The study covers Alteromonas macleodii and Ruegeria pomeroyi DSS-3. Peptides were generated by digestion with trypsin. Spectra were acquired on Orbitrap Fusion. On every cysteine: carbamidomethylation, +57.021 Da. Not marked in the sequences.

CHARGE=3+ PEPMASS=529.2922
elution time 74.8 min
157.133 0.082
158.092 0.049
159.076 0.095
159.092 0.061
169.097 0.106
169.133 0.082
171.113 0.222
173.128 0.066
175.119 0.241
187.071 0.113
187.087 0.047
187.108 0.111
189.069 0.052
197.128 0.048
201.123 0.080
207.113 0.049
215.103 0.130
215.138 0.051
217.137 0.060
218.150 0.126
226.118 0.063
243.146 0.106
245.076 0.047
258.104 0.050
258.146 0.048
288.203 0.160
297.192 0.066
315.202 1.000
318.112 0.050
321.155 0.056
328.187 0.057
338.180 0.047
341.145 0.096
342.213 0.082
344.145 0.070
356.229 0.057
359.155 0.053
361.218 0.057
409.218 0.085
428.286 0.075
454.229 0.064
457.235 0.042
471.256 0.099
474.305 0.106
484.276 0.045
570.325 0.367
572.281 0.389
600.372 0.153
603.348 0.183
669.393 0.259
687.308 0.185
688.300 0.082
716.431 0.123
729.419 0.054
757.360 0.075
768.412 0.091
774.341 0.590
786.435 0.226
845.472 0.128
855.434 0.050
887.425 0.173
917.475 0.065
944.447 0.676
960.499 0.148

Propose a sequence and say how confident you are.
#1 NKIDVVMGEATIPAK | 99%

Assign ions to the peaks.
218.150  y2
315.202  y3
428.286  y4
600.372  y6
729.419  y7
786.435  y8
917.475  y9
243.146  b2
356.229  b3
471.256  b4
570.325  b5
669.393  b6
201.123  y2-NH3
297.192  y3-H2O
226.118  b2-NH3
454.229  b4-NH3
318.112  int(MGE)
328.187  int(IDV)
359.155  int(GEAT)

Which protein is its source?
Dihydrolipoyl dehydrogenase (SPO2222, Q5LRA7, Ruegeria pomeroyi), residues 106 to 120.